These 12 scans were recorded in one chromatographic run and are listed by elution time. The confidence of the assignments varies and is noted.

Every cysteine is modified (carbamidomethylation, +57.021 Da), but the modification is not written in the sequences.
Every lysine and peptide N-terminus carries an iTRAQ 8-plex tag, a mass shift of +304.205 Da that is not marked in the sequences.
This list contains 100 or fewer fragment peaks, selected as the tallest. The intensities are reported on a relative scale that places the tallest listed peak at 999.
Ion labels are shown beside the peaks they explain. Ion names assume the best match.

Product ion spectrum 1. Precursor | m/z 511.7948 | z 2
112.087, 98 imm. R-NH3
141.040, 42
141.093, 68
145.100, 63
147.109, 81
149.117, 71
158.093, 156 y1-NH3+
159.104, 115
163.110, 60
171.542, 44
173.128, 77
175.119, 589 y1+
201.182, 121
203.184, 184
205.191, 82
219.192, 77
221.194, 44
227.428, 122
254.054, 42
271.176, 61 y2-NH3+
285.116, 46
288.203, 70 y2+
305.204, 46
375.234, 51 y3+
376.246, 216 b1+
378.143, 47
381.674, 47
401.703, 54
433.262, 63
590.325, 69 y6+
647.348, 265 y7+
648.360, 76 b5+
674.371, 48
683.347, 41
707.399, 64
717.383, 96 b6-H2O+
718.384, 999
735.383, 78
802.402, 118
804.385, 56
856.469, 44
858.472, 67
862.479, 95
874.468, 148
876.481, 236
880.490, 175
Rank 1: AGGGTSLR - 0.85
Modified residues: only the fixed ones | Monoisotopic mass: 1021.5823 Da | Mass error: -7.1 ppm | Order taken from the database: G3-T5

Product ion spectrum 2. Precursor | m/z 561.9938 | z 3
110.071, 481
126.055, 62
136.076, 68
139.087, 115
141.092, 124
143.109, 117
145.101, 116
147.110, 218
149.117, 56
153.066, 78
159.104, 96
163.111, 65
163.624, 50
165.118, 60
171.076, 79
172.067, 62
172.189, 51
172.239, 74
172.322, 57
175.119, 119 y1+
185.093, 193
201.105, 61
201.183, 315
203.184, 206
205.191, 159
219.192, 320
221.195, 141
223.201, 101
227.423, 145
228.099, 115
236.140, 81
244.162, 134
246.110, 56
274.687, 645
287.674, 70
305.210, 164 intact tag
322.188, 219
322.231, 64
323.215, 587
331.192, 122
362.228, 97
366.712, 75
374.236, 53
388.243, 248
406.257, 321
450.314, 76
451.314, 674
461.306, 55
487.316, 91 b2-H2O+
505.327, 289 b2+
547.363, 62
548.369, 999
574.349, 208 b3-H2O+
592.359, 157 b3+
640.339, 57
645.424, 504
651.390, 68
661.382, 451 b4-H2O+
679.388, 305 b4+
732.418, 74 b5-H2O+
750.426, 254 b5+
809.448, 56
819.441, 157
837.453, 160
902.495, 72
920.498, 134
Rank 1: LSSSAPRAPLQPR - 0.35; VIQHCPPPK - 0.10
More than one peptide fits the precursor and some of the fragments.

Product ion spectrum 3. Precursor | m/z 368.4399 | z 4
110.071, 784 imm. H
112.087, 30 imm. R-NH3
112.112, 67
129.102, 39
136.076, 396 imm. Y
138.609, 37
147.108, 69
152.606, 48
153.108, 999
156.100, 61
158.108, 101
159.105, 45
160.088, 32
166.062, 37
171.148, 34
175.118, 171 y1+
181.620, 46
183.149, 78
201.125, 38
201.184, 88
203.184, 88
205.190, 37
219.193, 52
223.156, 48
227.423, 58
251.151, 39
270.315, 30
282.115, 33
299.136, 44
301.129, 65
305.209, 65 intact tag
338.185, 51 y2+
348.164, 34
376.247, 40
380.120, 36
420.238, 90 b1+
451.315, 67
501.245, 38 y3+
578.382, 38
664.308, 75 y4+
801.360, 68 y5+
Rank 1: DLHHYYYR - 0.90
Modified residues: only the fixed ones | Monoisotopic mass: 1469.7359 Da | Mass error: -3.6 ppm | Order taken from the database: L2-H3

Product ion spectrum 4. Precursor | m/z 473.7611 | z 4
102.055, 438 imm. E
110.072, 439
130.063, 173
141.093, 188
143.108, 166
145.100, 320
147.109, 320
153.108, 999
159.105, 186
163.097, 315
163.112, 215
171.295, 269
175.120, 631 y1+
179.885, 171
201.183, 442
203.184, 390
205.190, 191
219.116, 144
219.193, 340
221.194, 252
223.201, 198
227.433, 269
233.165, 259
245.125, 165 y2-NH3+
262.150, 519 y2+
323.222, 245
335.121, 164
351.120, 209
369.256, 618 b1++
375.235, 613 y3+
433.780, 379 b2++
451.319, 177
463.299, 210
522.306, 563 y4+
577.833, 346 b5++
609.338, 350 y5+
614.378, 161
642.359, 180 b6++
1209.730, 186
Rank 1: KESSNESFISR - 0.99
Modified residues: only the fixed ones | Monoisotopic mass: 1891.0261 Da | Mass error: -5.7 ppm | Order taken from the database: S3-N5

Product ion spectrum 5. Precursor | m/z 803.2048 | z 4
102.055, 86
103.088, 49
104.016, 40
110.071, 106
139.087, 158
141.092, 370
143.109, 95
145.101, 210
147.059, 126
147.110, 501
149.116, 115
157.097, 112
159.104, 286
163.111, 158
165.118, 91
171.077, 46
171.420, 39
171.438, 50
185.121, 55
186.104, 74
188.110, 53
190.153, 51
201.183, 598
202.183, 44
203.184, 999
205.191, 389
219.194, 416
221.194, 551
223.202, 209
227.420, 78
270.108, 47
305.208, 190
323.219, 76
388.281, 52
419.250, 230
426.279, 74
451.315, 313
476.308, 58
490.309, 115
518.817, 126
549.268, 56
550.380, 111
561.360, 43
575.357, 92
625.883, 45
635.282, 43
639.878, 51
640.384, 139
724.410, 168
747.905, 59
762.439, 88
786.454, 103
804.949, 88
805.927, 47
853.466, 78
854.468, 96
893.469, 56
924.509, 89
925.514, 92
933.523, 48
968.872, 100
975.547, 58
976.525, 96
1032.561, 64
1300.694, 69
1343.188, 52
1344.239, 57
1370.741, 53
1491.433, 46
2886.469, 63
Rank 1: no reliable match

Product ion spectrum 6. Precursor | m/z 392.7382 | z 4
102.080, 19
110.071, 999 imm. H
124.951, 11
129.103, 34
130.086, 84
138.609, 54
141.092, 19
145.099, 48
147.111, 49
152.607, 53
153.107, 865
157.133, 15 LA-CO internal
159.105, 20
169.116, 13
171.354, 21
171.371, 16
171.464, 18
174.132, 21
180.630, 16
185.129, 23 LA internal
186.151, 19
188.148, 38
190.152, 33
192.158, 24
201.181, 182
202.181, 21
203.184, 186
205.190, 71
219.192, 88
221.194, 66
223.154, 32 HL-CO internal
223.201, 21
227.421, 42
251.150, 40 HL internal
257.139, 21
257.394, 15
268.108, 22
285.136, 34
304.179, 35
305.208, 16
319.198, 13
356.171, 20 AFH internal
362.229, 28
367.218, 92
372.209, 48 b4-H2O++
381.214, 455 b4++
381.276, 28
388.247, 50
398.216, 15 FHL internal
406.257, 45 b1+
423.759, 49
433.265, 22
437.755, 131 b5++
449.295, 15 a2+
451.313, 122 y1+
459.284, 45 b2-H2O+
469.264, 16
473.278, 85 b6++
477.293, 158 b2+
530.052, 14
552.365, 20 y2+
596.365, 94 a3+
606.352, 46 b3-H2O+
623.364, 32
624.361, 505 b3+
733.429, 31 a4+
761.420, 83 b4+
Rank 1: TAFHLAATK - 0.98
Modified residues: only the fixed ones | Monoisotopic mass: 1566.9343 Da | Mass error: -6.8 ppm | Order taken from the database: none

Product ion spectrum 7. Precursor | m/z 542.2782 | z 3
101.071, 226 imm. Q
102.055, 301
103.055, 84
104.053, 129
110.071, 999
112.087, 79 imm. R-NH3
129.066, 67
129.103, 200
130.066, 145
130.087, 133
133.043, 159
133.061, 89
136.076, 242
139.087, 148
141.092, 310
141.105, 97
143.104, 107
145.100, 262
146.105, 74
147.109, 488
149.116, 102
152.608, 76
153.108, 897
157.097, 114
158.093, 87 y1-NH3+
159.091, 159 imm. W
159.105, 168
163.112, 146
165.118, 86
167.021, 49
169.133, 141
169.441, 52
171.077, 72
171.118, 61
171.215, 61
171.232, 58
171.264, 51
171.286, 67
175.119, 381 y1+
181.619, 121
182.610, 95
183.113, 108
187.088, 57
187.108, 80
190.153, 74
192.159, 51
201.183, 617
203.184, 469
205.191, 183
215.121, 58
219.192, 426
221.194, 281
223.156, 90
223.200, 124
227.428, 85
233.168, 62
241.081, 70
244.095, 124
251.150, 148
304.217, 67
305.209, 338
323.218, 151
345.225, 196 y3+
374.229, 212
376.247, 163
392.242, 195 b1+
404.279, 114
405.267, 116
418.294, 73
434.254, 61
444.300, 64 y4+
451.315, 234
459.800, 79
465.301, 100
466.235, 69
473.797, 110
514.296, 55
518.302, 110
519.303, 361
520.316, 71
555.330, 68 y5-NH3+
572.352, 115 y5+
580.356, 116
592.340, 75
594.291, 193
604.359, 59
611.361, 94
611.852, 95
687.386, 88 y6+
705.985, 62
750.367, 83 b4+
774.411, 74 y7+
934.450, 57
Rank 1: SWGDTSDQVGLR - 0.90
Modified residues: only the fixed ones | Monoisotopic mass: 1623.8160 Da | Mass error: -2.0 ppm | Order taken from the database: W2-D4, G10-L11

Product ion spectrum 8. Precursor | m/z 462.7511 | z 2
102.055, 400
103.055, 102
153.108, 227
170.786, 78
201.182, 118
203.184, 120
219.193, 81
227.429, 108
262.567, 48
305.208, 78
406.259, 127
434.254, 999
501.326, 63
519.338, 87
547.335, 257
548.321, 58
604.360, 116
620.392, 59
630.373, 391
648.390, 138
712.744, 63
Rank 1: no reliable match

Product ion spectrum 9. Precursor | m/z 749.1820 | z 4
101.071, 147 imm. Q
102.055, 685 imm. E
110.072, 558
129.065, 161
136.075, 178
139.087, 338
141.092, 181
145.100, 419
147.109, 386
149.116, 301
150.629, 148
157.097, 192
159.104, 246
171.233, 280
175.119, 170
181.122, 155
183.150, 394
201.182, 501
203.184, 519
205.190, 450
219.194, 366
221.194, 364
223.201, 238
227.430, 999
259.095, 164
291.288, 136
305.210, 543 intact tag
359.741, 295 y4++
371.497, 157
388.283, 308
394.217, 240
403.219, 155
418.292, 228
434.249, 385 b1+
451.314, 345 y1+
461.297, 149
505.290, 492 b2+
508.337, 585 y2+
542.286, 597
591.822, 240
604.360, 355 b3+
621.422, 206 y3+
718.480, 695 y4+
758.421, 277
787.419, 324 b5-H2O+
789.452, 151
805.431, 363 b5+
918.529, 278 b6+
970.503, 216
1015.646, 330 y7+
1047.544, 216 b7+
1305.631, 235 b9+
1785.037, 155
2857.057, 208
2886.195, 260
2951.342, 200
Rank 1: EAVNSLEEEIQKPSIPLGK - 0.99
Modified residues: only the fixed ones | Monoisotopic mass: 2992.7213 Da | Mass error: -7.5 ppm | Order taken from the database: N4-S5, I10-K12, P13-I15

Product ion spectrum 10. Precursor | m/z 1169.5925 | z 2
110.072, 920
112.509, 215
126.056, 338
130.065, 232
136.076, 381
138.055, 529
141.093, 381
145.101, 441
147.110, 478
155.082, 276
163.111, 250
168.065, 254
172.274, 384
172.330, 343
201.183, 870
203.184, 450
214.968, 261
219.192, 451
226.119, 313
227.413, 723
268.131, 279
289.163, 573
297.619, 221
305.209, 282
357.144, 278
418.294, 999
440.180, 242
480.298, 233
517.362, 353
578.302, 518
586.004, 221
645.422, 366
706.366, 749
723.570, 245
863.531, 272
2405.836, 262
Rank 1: no peptide assigned

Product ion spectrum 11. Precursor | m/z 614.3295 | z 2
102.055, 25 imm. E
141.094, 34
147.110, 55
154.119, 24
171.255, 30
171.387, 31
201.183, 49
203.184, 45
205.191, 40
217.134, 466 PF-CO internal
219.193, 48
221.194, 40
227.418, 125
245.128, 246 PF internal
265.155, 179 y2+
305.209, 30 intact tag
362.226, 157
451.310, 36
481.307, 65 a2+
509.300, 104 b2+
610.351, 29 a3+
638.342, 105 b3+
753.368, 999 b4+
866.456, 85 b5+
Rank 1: GFEDIPFV - 0.80

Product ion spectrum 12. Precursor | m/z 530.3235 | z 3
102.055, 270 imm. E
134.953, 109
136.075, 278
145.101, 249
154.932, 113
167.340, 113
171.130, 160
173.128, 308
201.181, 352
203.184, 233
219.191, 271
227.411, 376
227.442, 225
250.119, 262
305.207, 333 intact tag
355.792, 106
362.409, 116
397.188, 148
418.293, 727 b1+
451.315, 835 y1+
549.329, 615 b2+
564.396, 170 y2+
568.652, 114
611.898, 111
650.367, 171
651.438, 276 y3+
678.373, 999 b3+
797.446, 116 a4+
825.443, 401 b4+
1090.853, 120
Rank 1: IMEFLSLK - 0.98
Modified residues: only the fixed ones | Monoisotopic mass: 1587.9520 Da | Mass error: -2.1 ppm | Order taken from the database: none

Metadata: Sample from Capra hircus. Digestion: trypsin. The peptides were measured on Q Exactive HF.